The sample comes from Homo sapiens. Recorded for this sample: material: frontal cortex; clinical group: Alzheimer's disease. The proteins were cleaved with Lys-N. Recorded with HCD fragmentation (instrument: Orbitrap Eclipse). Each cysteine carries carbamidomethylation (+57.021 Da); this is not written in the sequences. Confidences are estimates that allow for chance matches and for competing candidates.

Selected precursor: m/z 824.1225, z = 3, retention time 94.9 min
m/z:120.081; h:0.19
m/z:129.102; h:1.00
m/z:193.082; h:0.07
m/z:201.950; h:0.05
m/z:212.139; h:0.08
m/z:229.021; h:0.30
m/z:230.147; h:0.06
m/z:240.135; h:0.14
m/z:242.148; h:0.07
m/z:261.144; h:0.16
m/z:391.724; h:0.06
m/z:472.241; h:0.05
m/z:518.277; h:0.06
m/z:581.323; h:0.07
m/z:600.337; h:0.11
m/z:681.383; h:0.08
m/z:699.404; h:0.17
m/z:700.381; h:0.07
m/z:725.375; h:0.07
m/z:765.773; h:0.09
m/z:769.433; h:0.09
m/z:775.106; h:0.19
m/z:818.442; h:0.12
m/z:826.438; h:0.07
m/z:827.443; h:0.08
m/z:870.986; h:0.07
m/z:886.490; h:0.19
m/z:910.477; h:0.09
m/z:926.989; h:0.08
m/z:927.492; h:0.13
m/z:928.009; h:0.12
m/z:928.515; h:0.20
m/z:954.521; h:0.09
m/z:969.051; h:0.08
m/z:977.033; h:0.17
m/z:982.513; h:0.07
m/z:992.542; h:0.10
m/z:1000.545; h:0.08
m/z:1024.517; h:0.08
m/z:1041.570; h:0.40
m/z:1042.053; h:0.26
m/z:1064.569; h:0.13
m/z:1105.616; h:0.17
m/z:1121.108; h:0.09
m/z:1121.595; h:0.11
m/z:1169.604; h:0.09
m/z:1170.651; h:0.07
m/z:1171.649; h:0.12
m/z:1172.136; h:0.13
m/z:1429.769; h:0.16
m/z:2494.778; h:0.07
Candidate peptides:
1. KTLQEVTQLSQEAQRIVEKLE: 99%
Mods: none | Elemental formula: C106H184N30O37 | Mass error: +0.7 ppm | Bonds covered: 12 of 20 | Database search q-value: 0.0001 | Source protein: Trifunctional enzyme subunit alpha, mitochondrial (HADHA, P40939) | Residues: 111-131 | Measured neutral mass: 2469.346 Da | Order taken from the database: T7-Q8, S10-I16, L20-E21
What each peak is: 212.139 -> b2-H2O, 230.147 -> b2, 242.148 -> internal LQ, 261.144 -> y2, 391.724 -> b7-H2O²⁺, 472.241 -> internal TLQE, 518.277 -> y4, 600.337 -> b5, 681.383 -> b6-H2O, 699.404 -> b6, 818.442 -> p-NH3³⁺, 827.443 -> y14-NH3²⁺, 886.490 -> y15²⁺, 927.492 -> b16²⁺, 928.515 -> b8, 977.033 -> b17²⁺, 1000.545 -> y17²⁺, 1041.570 -> b18²⁺, 1064.569 -> y18²⁺, 1105.616 -> b19²⁺, 1121.108 -> y19²⁺, 1171.649 -> y20²⁺, 1429.769 -> y12